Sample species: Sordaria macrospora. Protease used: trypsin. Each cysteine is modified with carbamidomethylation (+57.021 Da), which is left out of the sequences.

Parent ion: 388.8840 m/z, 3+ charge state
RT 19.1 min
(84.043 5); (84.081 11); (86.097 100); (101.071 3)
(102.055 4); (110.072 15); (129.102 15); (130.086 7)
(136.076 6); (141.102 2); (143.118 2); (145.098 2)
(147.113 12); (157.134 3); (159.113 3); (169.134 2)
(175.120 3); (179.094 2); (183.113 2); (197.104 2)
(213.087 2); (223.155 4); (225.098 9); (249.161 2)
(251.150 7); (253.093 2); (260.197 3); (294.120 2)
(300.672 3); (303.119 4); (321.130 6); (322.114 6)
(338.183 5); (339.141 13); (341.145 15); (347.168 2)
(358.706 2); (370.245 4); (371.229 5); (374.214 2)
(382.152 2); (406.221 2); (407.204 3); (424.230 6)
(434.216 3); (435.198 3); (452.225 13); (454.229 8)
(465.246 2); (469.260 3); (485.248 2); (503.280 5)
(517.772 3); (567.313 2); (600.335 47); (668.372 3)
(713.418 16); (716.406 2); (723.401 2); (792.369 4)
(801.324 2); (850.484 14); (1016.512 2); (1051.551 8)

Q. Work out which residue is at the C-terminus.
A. That is lysine (K).

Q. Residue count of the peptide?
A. Residues: 10.

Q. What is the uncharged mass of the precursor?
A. A neutral mass of 1163.630 Da follows from (m/z − 1.00728) × 3.

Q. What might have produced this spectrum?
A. INSHLPDQIK, almost certain, 99%

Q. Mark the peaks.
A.
84.043 Q-NH3 immonium
84.081 K-NH3 immonium
86.097 L/I immonium
101.071 Q immonium
110.072 H immonium
129.102 y1-H2O
130.086 y1-NH3
147.113 y1
197.104 SH-CO internal
213.087 PD internal
223.155 HL-CO internal
225.098 SH internal
251.150 HL internal
260.197 y2
300.672 y5++
321.130 NSH-H2O internal
338.183 SHL internal
339.141 NSH internal
341.145 PDQ internal
370.245 y3-H2O
371.229 y3-NH3
424.230 a4
434.216 b4-H2O
435.198 b4-NH3
452.225 b4
454.229 LPDQ internal
469.260 y8++
503.280 y4
517.772 y9-NH3++
600.335 y5
713.418 y6
850.484 y7
1051.551 y9